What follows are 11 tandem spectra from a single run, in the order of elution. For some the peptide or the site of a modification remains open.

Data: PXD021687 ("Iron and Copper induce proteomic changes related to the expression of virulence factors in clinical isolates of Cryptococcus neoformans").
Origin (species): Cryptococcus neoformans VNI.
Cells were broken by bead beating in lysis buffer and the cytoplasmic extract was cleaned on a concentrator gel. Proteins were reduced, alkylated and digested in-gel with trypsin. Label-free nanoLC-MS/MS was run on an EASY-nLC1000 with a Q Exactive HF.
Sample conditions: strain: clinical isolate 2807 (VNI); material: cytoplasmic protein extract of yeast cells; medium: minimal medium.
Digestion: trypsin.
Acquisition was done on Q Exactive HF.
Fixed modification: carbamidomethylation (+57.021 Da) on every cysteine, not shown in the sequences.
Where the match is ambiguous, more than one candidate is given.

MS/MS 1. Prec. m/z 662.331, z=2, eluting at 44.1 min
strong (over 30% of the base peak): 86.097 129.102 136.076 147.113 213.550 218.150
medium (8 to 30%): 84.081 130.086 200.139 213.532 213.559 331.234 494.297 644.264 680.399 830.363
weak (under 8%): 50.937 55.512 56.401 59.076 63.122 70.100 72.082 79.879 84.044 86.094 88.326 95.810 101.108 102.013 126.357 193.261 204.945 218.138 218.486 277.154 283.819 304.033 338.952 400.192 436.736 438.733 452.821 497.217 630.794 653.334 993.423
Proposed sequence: (+42.01)-SNREDSVYLAK - 0.99
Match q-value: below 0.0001
Protein: Protein BMH2 (CNAG_05235, J9VS17)
Location: 2-12
Taxon: Cryptococcus neoformans
Annotation: 72.082 -> imm. V, 84.044 -> imm. E-H2O, 84.081 -> imm. K-NH3, 86.097 -> imm. L/I, 101.108 -> imm. K, 129.102 -> y1-H2O, 130.086 -> y1-NH3, 136.076 -> imm. Y, 147.113 -> y1, 200.139 -> y2-H2O, 218.150 -> y2, 277.154 -> internal YL, 331.234 -> y3, 400.192 -> b3, 494.297 -> y4, 497.217 -> b8^2, 644.264 -> b5, 680.399 -> y6, 830.363 -> b7, 993.423 -> b8

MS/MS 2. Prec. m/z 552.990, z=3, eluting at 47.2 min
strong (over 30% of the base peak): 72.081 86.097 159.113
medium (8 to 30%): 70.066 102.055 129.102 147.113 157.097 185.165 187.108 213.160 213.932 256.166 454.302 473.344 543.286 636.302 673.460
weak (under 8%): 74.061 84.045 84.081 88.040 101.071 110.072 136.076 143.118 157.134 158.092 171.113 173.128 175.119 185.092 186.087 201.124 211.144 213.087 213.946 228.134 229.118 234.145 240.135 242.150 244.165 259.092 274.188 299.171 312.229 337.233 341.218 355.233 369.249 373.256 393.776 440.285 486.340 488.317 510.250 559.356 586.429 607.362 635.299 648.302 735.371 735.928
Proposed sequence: SVEKPASGDLSIVKVK - 0.90
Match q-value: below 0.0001
Protein: Heat shock 70kDa protein 4 (CNAG_06208, J9W2T4)
Location: 470-485
Taxon: Cryptococcus neoformans
Annotation: 70.066 -> imm. P, 72.081 -> imm. V, 74.061 -> y1^2, 84.045 -> imm. E-H2O, 84.081 -> imm. K-NH3, 86.097 -> imm. L/I, 88.040 -> imm. D, 102.055 -> imm. E, 129.102 -> y1-H2O, 147.113 -> y1, 159.113 -> a2, 173.128 -> internal LS-CO, 185.165 -> internal IV-CO, 187.108 -> b2, 201.124 -> internal LS, 213.160 -> internal IV, 229.118 -> internal VE, 337.233 -> y6^2, 393.776 -> y7^2, 473.344 -> y4, 586.429 -> y5, 607.362 -> y12^2, 673.460 -> y6, 735.928 -> y14^2

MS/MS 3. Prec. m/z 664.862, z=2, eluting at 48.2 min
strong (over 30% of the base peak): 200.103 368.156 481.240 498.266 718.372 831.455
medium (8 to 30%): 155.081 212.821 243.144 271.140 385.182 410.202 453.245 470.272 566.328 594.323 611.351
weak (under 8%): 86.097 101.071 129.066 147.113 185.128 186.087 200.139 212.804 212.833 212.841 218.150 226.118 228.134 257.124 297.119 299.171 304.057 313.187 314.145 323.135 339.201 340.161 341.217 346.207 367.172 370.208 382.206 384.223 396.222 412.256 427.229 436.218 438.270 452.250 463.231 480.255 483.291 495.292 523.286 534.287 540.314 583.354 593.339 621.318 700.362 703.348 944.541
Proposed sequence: GAAANIIPSSTGAAK - 0.99
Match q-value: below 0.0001
Protein: Glyceraldehyde-3-phosphate dehydrogenase (CNAG_06699, J9VRH1)
Location: 200-214
Taxon: Cryptococcus neoformans
Annotation: 86.097 -> imm. L/I, 101.071 -> a2, 129.066 -> b2, 147.113 -> y1, 186.087 -> internal AN, 200.103 -> b3, 200.139 -> y2-H2O, 218.150 -> y2, 228.134 -> internal NI, 243.144 -> a4, 257.124 -> internal AAN, 271.140 -> b4, 299.171 -> internal ANI, 341.217 -> internal NII, 346.207 -> y4, 367.172 -> b5-H2O, 368.156 -> b5-NH3, 370.208 -> internal AANI, 385.182 -> b5, 412.256 -> internal ANII, 438.270 -> internal NIIP, 470.272 -> a6, 480.255 -> b6-H2O, 481.240 -> b6-NH3, 498.266 -> b6, 534.287 -> y6, 583.354 -> a7, 593.339 -> b7-H2O, 594.323 -> b7-NH3, 611.351 -> b7, 621.318 -> y7, 700.362 -> y8-H2O, 718.372 -> y8, 831.455 -> y9, 944.541 -> y10

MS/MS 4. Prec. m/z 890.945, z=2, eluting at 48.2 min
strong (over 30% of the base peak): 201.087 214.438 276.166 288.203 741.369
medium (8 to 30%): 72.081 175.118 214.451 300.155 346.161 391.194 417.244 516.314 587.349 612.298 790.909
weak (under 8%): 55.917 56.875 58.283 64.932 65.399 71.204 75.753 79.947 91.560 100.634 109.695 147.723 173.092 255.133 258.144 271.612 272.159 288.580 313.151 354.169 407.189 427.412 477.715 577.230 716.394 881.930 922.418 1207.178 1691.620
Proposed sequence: AEVPSGASTGAHEAVELR - 0.99
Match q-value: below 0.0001
Protein: phosphopyruvate hydratase (CNAG_03072, J9VGV0)
Location: 34-51
Taxon: Cryptococcus neoformans
Annotation: 72.081 -> imm. V, 173.092 -> a2, 175.118 -> y1, 201.087 -> b2, 272.159 -> a3, 288.203 -> y2, 300.155 -> b3, 313.151 -> internal PSGA, 417.244 -> y3, 516.314 -> y4, 587.349 -> y5, 612.298 -> b7, 716.394 -> y6, 741.369 -> y15^2, 790.909 -> y16^2, 881.930 -> precursor-H2O^2

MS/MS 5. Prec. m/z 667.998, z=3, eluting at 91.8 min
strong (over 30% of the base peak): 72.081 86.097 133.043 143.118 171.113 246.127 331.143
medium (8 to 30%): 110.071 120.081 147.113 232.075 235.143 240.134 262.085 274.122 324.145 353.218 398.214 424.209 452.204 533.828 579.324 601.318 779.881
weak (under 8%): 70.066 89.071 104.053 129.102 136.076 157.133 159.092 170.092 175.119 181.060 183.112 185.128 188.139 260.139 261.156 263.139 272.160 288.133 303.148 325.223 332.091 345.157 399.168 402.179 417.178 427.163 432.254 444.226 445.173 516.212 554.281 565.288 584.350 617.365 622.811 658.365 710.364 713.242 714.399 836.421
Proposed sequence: VACIGAWHPSNVMFSVAR - 0.99
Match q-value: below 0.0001
Protein: Large subunit ribosomal protein L3 (CNAG_01884, J9VXE8)
Location: 250-267
Taxon: Cryptococcus neoformans
Annotation: 70.066 -> imm. P, 72.081 -> imm. V, 86.097 -> imm. L/I, 104.053 -> imm. M, 110.071 -> imm. H, 120.081 -> imm. F, 133.043 -> imm. C(cam), 143.118 -> a2, 159.092 -> imm. W, 171.113 -> b2, 175.119 -> y1, 232.075 -> internal AC, 246.127 -> internal CI-CO, 274.122 -> internal CI, 303.148 -> a3, 324.145 -> internal WH, 331.143 -> b3, 345.157 -> internal ACI, 402.179 -> internal ACIG, 432.254 -> y4, 444.226 -> b4, 452.204 -> internal GAWH, 554.281 -> y10^2, 579.324 -> y5, 622.811 -> y11^2, 710.364 -> y6, 779.881 -> y14^2, 836.421 -> y15^2

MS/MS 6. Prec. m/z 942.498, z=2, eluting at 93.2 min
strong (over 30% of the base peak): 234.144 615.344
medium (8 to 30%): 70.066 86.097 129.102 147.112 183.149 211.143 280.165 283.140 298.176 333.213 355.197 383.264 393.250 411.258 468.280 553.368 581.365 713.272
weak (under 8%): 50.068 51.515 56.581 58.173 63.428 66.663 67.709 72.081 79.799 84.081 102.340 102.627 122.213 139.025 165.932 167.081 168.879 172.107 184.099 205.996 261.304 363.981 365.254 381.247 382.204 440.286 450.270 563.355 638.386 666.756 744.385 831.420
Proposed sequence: IPSIGLGTWQSEPGQVSK - 0.99
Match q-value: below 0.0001
Protein: Alcohol dehydrogenase (NADP ) (CNAG_01896, J9VUF9)
Location: 15-32
Taxon: Cryptococcus neoformans
Annotation: 70.066 -> imm. P, 72.081 -> imm. V, 84.081 -> imm. K-NH3, 86.097 -> imm. L/I, 129.102 -> y1-H2O, 147.112 -> y1, 183.149 -> a2, 211.143 -> b2, 234.144 -> y2, 280.165 -> b3-H2O, 283.140 -> internal PGQ, 298.176 -> b3, 333.213 -> y3, 355.197 -> internal PSIG, 382.204 -> internal PGQV, 383.264 -> a4, 393.250 -> b4-H2O, 411.258 -> b4, 440.286 -> a5, 450.270 -> b5-H2O, 468.280 -> b5, 553.368 -> a6, 563.355 -> b6-H2O, 581.365 -> b6, 615.344 -> y6, 638.386 -> b7, 744.385 -> y7, 831.420 -> y8

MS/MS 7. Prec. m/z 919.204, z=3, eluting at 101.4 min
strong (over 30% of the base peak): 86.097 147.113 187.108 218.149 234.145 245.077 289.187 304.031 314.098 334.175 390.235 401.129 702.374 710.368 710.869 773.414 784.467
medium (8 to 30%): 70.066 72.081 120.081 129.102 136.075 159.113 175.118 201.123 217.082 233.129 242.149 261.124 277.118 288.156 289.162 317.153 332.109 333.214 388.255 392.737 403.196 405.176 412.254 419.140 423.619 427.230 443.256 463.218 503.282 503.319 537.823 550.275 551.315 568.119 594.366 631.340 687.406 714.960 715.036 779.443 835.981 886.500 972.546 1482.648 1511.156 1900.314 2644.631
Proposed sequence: IGAANGIKHVILGQNAILSTPAGSALIR - 0.90
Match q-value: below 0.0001
Protein: phosphoglucomutase (alpha-D-glucose-1,6-bisphosphate-dependent) (CNAG_06313, J9W313)
Location: 75-102
Taxon: Cryptococcus neoformans
Annotation: 70.066 -> imm. P, 72.081 -> imm. V, 86.097 -> imm. L/I, 175.118 -> y1, 242.149 -> b3, 392.737 -> y8^2, 412.254 -> internal ILGQ, 427.230 -> b5, 443.256 -> y9^2, 537.823 -> b11^2, 594.366 -> b12^2, 687.406 -> y7, 779.443 -> b16^2, 784.467 -> y8, 835.981 -> b17^2, 972.546 -> y10
Likely co-fragmented peptide: DESSPYAAMLAAQDVAAK, 2+, precursor 919.43. Ions: 147.113 -> y1, 218.149 -> y2, 245.077 -> b2, 289.187 -> y3, 332.109 -> b3, 388.255 -> y4, 419.140 -> b4, 503.282 -> y5, 631.340 -> y6, 702.374 -> y7, 773.414 -> y8, 886.500 -> y9

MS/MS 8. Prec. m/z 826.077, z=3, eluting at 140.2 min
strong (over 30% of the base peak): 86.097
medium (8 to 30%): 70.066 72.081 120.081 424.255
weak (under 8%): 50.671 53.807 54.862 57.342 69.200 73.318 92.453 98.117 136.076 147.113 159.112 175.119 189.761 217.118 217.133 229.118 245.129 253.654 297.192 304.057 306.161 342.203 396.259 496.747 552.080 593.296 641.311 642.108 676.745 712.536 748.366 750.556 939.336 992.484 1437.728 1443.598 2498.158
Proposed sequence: AGPVVTDNGNFIIDAPFAEELMR - 0.60; alternatively other - 0.40
Annotation: 70.066 -> imm. P, 72.081 -> imm. V, 86.097 -> imm. L/I, 120.081 -> imm. F, 175.119 -> y1, 217.133 -> internal PF-CO, 229.118 -> internal ID, 245.129 -> internal PF, 306.161 -> y2, 342.203 -> internal IID, 396.259 -> a5, 424.255 -> b5, 496.747 -> y8^2, 748.366 -> y6, 992.484 -> y8

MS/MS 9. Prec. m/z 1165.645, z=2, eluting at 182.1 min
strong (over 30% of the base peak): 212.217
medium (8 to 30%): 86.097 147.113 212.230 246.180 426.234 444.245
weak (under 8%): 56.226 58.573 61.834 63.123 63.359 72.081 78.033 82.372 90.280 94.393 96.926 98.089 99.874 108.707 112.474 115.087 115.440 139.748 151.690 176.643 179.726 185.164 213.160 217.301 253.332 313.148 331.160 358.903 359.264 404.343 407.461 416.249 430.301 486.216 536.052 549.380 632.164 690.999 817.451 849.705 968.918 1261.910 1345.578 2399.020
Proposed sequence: VLSGSPGYINLLDALNSWALVK - 0.90
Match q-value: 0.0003
Protein: Bifunctional purine biosynthesis protein ADE16 (ADE16, J9VJP1)
Location: 242-263
Taxon: Cryptococcus neoformans
Annotation: 72.081 -> imm. V, 86.097 -> imm. L/I, 147.113 -> y1, 185.164 -> a2, 213.160 -> b2, 246.180 -> y2, 359.264 -> y3, 416.249 -> a5, 426.234 -> b5-H2O, 430.301 -> y4, 444.245 -> b5, 817.451 -> y7

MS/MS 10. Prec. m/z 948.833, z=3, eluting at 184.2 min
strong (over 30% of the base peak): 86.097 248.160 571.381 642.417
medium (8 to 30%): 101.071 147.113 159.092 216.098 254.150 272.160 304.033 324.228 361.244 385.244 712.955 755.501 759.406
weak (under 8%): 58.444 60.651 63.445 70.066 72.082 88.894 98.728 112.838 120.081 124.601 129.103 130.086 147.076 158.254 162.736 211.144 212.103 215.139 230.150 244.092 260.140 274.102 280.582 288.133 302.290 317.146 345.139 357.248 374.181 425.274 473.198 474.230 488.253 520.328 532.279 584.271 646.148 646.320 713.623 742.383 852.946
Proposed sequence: GTIIM(+15.99)NLLSDAAQSQTWNEIAPLITK - 0.90
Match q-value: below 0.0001
Protein: Ketol-acid reductoisomerase, mitochondrial (CNAG_05725, J9VP67)
Location: 140-165
Taxon: Cryptococcus neoformans
Annotation: 70.066 -> imm. P, 86.097 -> imm. L/I, 101.071 -> imm. Q, 129.103 -> y1-H2O, 130.086 -> y1-NH3, 147.113 -> y1, 159.092 -> imm. W, 211.144 -> internal PL, 215.139 -> internal TI, 216.098 -> internal QS, 230.150 -> y2-H2O, 244.092 -> internal NE, 248.160 -> y2, 254.150 -> b3-H2O, 260.140 -> internal TW-CO, 272.160 -> b3, 274.102 -> internal SDA, 288.133 -> internal TW, 317.146 -> internal SQT, 324.228 -> internal PLI, 345.139 -> internal SDAA, 357.248 -> a4, 361.244 -> y3, 385.244 -> b4, 425.274 -> internal PLIT, 488.253 -> internal IIM(+15.99)N, 532.279 -> b5, 571.381 -> y5, 642.417 -> y6, 646.320 -> b6, 742.383 -> b7-NH3, 755.501 -> y7, 759.406 -> b7

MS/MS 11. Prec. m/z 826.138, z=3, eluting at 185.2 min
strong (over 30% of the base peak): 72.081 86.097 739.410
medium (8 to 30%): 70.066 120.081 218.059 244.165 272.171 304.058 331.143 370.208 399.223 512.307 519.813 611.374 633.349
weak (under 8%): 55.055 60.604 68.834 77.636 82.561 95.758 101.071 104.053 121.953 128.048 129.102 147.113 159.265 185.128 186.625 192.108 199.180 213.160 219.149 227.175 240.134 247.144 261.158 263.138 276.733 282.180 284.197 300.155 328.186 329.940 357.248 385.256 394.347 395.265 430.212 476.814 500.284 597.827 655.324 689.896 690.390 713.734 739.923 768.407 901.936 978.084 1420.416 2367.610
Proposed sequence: LDVALVQNMPIALVFLPAADIPR - 0.90
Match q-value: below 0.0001
Protein: ATP phosphoribosyltransferase (CNAG_01021, J9VNW4)
Location: 91-113
Taxon: Cryptococcus neoformans
Annotation: 70.066 -> imm. P, 72.081 -> imm. V, 86.097 -> imm. L/I, 101.071 -> imm. Q, 104.053 -> imm. M, 120.081 -> imm. F, 185.128 -> internal AL, 213.160 -> internal LV, 219.149 -> internal VF-CO, 240.134 -> internal PAA, 247.144 -> internal VF, 261.158 -> internal FL, 272.171 -> y2, 282.180 -> internal PIA, 284.197 -> internal VAL, 300.155 -> internal ADI, 328.186 -> b3, 370.208 -> y7^2, 385.256 -> y3, 395.265 -> internal PIAL, 399.223 -> b4, 500.284 -> y4, 512.307 -> b5, 611.374 -> b6, 739.410 -> y7